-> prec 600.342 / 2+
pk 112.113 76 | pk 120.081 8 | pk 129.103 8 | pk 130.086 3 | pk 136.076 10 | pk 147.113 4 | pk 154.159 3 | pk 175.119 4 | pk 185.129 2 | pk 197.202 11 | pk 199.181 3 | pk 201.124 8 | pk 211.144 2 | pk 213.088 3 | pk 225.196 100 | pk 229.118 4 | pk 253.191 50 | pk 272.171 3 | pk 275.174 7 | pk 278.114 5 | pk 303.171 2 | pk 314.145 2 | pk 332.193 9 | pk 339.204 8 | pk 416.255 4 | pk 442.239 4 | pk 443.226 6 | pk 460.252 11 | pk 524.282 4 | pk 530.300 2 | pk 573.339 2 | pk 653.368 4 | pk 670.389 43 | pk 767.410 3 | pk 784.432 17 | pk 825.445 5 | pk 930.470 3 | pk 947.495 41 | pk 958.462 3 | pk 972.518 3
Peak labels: 147.113 -> y1 | 275.174 -> y2 | 332.193 -> y3 | 460.252 -> y4 | 573.339 -> y5 | 670.389 -> y6 | 784.432 -> y7 | 947.495 -> y8 | 253.191 -> b2 | 416.255 -> b3 | 530.300 -> b4 | 129.103 -> y1-H2O | 130.086 -> y1-NH3 | 442.239 -> y4-H2O | 443.226 -> y4-NH3 | 653.368 -> y6-NH3 | 767.410 -> y7-NH3 | 930.470 -> y8-NH3 | 112.113 -> a1 | 225.196 -> a2 | 211.144 -> int(PL) | 278.114 -> int(YN) | 314.145 -> int(QGQ) | 339.204 -> int(PLQ) | 524.282 -> int(PLQGQ) | 136.076 -> immonium Y
Candidate: [+26.0157]-ILYNPLQGQK (strong, 85%)
PTMs: an acetaldehyde adduct on the N-terminus
Calculated mass: 1198.6710 Da
Matched intensity: 88%
Backbone bonds with an ion: 8 of 9
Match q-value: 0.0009
Taxon: Homo sapiens
Residues the ladder does not order: I1-L2

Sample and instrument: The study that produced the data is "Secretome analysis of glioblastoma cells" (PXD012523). The biological material was derived from Homo sapiens. The sample was digested using trypsin. The measurements used Q Exactive as the mass spectrometer and HCD for fragmentation.